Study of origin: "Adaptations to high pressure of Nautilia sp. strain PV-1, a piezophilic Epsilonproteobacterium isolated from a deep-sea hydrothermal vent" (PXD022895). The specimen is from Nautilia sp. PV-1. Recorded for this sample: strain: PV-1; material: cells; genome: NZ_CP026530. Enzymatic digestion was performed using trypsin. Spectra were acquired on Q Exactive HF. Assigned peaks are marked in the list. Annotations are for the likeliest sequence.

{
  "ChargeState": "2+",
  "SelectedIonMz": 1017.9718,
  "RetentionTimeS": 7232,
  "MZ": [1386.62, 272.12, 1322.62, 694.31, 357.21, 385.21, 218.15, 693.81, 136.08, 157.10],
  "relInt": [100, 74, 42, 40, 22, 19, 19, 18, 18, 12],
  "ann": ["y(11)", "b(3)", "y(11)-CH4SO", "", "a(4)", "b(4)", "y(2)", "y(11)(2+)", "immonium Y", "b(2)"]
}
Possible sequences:
1. GVDLYTPC[Carbamidomethyl]NTC[Carbamidomethyl]YM[Oxidation]IIAK - very likely, 90%
Precursor mass error: +1.5 ppm | Share of listed intensity explained: 89% | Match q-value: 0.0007 | Source protein: CoB--CoM heterodisulfide reductase subunit B (NAMH_1123, B9LA62) | Location: 71-87 | Stretches of unproven order: G1-V2, Y5-T6, P7-I15, A16-K17